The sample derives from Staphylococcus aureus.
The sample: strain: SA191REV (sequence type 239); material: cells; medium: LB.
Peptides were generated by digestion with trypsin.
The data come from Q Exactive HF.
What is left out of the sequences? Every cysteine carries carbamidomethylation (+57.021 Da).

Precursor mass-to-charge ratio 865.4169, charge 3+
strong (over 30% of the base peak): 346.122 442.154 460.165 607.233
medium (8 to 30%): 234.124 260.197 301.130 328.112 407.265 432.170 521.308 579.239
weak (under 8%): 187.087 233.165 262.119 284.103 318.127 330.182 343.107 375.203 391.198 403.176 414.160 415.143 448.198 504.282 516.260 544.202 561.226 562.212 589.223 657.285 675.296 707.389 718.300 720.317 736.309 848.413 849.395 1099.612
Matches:
1. MDDAQQDHAEQLLAQVNQLLADK (confidence 0.55)
What each peak is: 1099.612: y10, 562.212: b10-H2O 2+